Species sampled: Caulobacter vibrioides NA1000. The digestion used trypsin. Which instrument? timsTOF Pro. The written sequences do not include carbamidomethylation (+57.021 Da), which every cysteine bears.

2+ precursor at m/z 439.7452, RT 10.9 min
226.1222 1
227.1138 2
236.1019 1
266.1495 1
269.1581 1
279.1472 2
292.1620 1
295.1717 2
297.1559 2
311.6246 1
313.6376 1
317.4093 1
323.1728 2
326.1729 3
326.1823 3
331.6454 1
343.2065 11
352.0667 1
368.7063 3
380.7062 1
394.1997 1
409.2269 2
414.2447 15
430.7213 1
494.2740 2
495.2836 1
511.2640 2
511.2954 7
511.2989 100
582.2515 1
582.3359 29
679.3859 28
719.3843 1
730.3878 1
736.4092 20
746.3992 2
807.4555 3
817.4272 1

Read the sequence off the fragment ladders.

Neutral mass 877.476 Da (precursor m/z 439.7452, 2+).

The y ions, taken from the C-terminus, build up from water plus a proton (19.018):
y(n) 343.2065: +324.1887 = an unresolved gap
y(n) 414.2447: +71.0382 = A
y(n) 511.2989: +97.0542 = P
y(n) 582.3359: +71.0370 = A
y(n) 679.3859: +97.0500 = P
y(n) 736.4092: +57.0233 = G
y(n) 807.4555: +71.0463 = A
Delta (MH+ - last y): 71.03 = A

Combined: AAGPAPA{324.1887}. These steps give only the mass of each gap.

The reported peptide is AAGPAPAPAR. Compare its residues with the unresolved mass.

324.1887 = PAR (calculated 324.191)
Its calculated mass is 877.477 Da, and the precursor gives 877.476.

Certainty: 0.99
Peak annotations: internal PAP at 266.15 | a4 at 269.16 | b4-H2O at 279.15 | b4 at 297.16 | internal GPAP at 323.17 | y3-NH3 at 326.18 | y3 at 343.21 | y8²⁺ at 368.71 | y4 at 414.24 | y5-NH3 at 494.27 | y5 at 511.30 | y6 at 582.34 | y7 at 679.39 | y8-NH3 at 719.38 | y8 at 736.41 | y9 at 807.46